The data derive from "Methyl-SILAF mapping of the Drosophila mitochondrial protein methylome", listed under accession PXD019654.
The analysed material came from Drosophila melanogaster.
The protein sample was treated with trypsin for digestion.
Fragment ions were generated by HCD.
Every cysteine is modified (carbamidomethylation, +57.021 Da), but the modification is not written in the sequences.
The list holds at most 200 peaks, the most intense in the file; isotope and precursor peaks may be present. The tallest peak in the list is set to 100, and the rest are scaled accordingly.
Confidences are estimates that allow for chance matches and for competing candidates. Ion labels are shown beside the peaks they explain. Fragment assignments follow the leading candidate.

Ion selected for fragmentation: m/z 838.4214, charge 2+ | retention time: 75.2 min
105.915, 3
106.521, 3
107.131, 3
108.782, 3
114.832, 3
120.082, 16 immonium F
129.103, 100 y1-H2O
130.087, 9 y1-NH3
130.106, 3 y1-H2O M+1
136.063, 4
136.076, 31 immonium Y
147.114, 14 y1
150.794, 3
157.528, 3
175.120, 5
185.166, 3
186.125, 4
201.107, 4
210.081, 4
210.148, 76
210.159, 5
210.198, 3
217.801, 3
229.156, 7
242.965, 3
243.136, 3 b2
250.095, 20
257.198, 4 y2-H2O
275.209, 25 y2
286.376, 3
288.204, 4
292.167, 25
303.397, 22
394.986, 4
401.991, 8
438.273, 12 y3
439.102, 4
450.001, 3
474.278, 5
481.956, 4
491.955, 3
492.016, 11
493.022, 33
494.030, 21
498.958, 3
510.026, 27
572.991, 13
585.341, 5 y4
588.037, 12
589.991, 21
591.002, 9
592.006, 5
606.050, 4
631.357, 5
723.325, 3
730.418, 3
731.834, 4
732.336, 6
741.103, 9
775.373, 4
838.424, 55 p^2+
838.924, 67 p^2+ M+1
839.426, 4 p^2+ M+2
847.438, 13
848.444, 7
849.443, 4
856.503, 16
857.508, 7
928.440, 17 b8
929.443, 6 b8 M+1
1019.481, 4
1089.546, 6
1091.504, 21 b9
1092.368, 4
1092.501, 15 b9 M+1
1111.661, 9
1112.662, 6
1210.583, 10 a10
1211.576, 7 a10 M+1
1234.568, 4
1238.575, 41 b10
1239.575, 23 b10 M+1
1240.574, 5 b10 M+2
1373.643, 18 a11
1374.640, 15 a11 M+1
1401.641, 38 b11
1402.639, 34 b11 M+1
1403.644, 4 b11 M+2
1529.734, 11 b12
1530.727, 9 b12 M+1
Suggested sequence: LEAAREEEYFYKK (almost certain)
Calculated monoisotopic mass: 1674.8253 Da
Share of listed intensity explained: 54%
Bond coverage: 6 of 12
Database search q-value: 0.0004